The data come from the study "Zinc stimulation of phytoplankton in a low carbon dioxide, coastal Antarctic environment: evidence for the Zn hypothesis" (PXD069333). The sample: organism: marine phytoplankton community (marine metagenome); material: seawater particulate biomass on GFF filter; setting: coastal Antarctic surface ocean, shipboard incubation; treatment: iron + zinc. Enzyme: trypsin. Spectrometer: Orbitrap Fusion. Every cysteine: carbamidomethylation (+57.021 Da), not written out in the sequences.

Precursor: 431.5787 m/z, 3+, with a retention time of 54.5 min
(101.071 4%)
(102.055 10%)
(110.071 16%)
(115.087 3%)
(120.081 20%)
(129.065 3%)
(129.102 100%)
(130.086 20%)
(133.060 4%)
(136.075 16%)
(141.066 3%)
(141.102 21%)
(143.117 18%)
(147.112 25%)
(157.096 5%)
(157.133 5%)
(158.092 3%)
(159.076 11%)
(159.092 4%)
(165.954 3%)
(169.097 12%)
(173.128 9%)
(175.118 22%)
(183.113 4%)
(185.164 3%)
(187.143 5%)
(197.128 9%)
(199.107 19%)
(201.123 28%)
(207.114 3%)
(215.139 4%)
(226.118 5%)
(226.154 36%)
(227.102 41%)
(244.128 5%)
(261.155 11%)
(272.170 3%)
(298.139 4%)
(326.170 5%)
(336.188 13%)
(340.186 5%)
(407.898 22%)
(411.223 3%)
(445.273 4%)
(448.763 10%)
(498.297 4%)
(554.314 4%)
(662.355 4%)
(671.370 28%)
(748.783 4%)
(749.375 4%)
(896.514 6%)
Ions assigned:
- Imm-E, 102.055
- y1-H2O, 129.102
- y1-NH3, 130.086
- a2, 141.102
- y1, 147.112
- b2, 169.097
- y2-NH3, 244.128
- y2, 261.155
- b3, 298.139
- int(PEV), 326.170
- y6++, 336.188
- int(PEL), 340.186
- y11+++, 407.898
- int(PELA), 411.223
- y4, 445.273
- y8++, 448.763
- y9++, 498.297
- y6, 671.370
- y8, 896.514
Suggested sequence: APEVPKPELANK
Conf.: 99%
Mods: none
Elemental formula: C58H97N15O18
Monoisotopic mass: 1291.7136 Da
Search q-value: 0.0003